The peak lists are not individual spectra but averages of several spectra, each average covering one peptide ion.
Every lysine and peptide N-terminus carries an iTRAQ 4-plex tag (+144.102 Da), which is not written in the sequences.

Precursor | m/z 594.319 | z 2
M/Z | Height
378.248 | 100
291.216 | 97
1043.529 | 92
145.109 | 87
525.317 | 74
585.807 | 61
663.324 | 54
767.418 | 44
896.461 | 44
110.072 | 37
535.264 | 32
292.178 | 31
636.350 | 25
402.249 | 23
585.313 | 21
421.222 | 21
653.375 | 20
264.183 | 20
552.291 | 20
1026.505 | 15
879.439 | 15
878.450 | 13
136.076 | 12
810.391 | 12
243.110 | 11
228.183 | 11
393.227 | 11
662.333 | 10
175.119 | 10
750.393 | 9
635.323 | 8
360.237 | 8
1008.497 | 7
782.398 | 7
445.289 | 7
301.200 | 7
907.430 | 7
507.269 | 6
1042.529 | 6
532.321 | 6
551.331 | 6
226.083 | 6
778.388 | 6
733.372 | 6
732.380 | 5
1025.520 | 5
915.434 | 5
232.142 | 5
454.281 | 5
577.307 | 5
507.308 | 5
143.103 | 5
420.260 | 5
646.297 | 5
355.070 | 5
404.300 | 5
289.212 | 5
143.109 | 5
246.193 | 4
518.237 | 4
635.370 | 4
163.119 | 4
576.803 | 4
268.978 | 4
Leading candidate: FENQFSK
Confidence in the match: 0.99
Modified residues: only the fixed ones
Formula: C49[13C]6H82N12[15N]2O15
Backbone bonds with an ion: 6 of 6
Peak annotations: y2 (378.25), y1 (291.22), cleaved tag (145.11), y3 (525.32), p-NH3++ (585.81), b4 (663.32), y5 (767.42), y6 (896.46), b3 (535.26), b1 (292.18), y4-NH3 (636.35), p-H2O++ (585.31), b2 (421.22), y4 (653.38), a1 (264.18), y6-H2O (878.45), b5 (810.39), internal NQ (243.11), a2 (393.23), y5-NH3 (750.39), a4 (635.32), y2-H2O (360.24), a5 (782.40), a3 (507.27), y3-H2O (507.31), b4-NH3 (646.30), b3-NH3 (518.24), y4-H2O (635.37)

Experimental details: Taxon: Plasmodium falciparum. Tandem mass spectra were obtained by HCD.